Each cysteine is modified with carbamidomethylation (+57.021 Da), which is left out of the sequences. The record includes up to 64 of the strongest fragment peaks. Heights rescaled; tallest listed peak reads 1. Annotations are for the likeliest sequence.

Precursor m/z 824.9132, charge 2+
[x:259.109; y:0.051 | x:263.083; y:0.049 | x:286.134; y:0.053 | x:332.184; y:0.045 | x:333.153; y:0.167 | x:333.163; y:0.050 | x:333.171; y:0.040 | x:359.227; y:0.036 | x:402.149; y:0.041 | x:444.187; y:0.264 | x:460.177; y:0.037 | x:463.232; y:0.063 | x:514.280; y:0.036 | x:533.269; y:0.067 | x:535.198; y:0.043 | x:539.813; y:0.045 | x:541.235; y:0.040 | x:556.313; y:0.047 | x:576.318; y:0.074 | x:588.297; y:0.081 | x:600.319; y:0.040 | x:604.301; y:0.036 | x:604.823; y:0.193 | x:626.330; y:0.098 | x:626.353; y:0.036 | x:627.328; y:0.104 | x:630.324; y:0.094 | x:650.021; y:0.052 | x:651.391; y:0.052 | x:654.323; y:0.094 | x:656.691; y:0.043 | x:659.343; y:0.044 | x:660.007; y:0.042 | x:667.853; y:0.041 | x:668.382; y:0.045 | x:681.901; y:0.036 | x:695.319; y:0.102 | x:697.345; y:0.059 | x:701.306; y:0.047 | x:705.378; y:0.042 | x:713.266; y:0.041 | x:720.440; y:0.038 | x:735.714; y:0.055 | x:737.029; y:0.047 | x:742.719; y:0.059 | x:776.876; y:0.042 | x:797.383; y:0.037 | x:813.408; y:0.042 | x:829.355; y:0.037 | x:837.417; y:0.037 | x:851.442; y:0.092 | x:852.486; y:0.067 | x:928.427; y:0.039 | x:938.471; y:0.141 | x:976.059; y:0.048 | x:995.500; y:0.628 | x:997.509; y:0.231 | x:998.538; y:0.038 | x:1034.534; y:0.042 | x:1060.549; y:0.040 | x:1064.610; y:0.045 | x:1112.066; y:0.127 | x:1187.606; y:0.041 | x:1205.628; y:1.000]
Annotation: y11 1205.628 | y9 995.500 | b4 444.187 | internal-FGQ 333.153 | y8 938.471 | a6 626.330 | internal-PIGSFQ 630.324 | b6 654.323 | y7 851.442 | y5 576.318 | y4 463.232 | b2 259.109 | y11-H2O 1187.606 | b5 541.235 | b9-NH3 928.427
Candidate sequences:
  (pyro)-QFGQPIGSFQLMQGK	near certain
PTMs: cyclisation to pyroglutamate on the N-terminus
Molecular formula: C75H113N19O21S
Matched intensity: 51%
Backbone bonds with an ion: 8 of 14
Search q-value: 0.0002
Observed mass: 1647.812 Da
Stretches of unproven order: Q1-F2, G3-Q4, F9-Q10, M12-K15

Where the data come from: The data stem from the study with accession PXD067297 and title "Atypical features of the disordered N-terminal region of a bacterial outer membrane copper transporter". Organism: Caulobacter vibrioides NA1000. Experimental condition: strain: NA1000; medium: PYE. Enzymatic digestion was performed using trypsin. Acquisition was done on timsTOF Pro.